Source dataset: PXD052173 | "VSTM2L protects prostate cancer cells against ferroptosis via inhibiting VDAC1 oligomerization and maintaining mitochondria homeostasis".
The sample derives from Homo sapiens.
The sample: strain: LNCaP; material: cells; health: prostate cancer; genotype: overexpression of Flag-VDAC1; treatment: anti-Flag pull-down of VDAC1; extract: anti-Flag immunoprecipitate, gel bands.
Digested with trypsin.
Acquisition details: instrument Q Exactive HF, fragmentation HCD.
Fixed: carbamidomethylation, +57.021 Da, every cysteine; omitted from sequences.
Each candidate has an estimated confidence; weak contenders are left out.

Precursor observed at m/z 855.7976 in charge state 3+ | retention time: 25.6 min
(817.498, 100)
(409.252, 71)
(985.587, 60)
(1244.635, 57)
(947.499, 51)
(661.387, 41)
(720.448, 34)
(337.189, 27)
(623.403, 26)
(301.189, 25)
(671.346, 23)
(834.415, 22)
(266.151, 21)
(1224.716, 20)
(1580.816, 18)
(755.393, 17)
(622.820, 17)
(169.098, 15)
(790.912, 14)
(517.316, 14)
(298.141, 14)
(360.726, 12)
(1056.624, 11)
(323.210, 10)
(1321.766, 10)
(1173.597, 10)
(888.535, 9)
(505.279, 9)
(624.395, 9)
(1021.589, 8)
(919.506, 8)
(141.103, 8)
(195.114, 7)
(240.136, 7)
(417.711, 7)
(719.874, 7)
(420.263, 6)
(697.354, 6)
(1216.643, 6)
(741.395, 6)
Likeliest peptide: PGENSVLHLPEAPPAAPAPPPPKPGK (99%)
Modifications: none | Mass error: -1.6 ppm | Intensity explained: 94% | Bond coverage: 13 of 25 | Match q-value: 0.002 | Protein match: V-set and transmembrane domain-containing protein 2-like protein (VSTM2L, Q96N03) | Protein positions: 165-190 | Measured neutral mass: 2564.371 Da | Cleavage: one end was not made by the enzyme
Fragment matches:
- y3, 301.19
- y7, 720.45
- y7(2+), 360.73
- y8, 817.50
- y8(2+), 409.25
- y9, 888.54
- y10, 985.59
- y11, 1056.62
- y13, 1224.72
- y14, 1321.77
- y14(2+), 661.39
- b7, 697.35
- b8, 834.42
- b8(2+), 417.71
- b9, 947.50
- b11, 1173.60
- b12, 1244.64
- b12(2+), 622.82
- b13(2+), 671.35
- b14(2+), 719.87
- b15(2+), 755.39
- b16, 1580.82
- b16(2+), 790.91
- a9, 919.51
- a12, 1216.64
- internal AP-CO, 141.10
- internal AP, 169.10
- internal PP, 195.11
- internal PAA, 240.14
- internal APP, 266.15
- internal PEA, 298.14
- internal PPK, 323.21
- internal APPA, 337.19
- internal PPPK, 420.26
- internal PPAAPA, 505.28
- internal PPPPK, 517.32